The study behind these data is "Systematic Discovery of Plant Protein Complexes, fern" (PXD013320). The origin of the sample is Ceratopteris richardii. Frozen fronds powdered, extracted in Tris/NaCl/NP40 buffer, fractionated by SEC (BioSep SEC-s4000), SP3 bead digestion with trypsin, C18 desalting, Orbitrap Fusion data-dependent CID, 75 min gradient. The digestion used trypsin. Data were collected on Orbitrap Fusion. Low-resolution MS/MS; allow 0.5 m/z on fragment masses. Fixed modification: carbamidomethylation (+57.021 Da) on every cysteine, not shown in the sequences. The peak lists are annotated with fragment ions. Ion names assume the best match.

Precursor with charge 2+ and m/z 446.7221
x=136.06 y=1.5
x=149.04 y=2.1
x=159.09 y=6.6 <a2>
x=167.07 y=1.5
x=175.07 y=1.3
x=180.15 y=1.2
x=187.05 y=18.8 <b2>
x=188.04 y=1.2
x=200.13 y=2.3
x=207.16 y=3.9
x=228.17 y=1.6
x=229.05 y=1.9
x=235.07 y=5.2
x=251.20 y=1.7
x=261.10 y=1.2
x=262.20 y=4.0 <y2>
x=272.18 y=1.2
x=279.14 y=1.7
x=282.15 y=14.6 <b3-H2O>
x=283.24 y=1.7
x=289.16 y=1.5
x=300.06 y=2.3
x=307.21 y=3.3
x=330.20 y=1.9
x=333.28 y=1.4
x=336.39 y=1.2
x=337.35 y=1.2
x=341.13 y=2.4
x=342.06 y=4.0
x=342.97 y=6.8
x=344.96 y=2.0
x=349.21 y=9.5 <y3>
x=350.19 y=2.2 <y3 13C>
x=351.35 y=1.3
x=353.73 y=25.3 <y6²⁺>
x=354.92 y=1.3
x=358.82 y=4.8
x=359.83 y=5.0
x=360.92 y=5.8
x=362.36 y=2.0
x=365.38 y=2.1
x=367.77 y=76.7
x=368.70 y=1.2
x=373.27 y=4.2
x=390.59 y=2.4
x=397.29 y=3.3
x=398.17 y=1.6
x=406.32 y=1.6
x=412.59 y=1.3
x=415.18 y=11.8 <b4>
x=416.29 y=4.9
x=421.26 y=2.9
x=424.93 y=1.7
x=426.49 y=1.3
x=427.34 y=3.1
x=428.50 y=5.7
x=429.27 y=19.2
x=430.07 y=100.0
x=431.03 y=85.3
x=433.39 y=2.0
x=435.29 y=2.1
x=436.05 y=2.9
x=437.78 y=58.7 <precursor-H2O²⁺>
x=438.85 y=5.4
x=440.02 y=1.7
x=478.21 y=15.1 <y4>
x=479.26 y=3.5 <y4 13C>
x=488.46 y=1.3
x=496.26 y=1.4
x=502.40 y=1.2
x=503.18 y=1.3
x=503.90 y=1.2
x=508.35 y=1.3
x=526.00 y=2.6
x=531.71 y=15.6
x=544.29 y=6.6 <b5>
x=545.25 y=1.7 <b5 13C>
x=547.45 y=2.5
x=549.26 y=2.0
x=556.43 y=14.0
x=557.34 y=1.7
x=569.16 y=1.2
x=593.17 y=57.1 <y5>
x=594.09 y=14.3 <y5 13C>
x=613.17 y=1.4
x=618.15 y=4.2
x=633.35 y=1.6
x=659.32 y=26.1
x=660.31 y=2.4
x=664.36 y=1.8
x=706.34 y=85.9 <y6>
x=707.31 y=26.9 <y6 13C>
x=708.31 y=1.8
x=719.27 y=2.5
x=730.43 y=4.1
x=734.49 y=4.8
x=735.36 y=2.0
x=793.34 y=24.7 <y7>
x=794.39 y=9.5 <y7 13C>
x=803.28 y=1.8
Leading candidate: VSIDESSR
How sure: very strong
Other contenders: none close
Modifications: none
Elemental formula: C35H61N11O16
Theoretical neutral mass: 891.4298 Da
Error: -0.1 ppm
Share of listed intensity explained: 44%
Measured neutral mass: 891.430 Da